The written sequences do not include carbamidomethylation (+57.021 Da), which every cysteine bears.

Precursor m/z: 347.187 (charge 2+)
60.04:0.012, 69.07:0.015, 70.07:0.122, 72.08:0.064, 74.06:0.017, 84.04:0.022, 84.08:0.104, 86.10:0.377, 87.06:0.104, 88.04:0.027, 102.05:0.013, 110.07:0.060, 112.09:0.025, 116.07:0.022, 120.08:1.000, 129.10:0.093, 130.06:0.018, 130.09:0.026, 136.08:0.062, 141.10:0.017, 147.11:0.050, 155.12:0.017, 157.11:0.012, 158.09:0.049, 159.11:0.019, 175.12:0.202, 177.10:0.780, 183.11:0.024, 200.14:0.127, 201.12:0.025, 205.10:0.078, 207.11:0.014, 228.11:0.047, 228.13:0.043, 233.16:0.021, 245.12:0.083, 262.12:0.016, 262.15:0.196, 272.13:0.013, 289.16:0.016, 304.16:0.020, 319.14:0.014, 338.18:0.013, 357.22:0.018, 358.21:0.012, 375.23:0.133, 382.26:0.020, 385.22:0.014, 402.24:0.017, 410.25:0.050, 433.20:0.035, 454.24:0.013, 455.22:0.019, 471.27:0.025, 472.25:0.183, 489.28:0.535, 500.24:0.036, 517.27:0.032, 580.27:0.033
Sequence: FGGGTVR
Probability: 0.65
Also possible: something else, probability 0.35
Neutral mass: 692.359 Da
Fragment assignments: 72.08 (imm(V)), 74.06 (imm(T)), 112.09 (imm(R-NH3)), 120.08 (imm(F)), 157.11 (y1-H2O), 158.09 (y1-NH3), 175.12 (y1), 177.10 (a2), 183.11 (int. TV-H2O), 201.12 (int. TV), 205.10 (b2), 262.12 (b3), 319.14 (b4), 338.18 (parent-H2O++), 357.22 (y3-H2O), 358.21 (y3-NH3), 375.23 (y3), 471.27 (y5-H2O), 472.25 (y5-NH3), 489.28 (y5)

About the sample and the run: The material is from Mytilus edulis. Sample details: material: digestive gland mitochondria; extract: phosphoprotein enrichment; treatment: hypoxia-reoxygenation (10 min anoxia, 15 min reoxygenation). Peptides were generated by digestion with trypsin. The mass spectrometer used for acquisition was Q Exactive.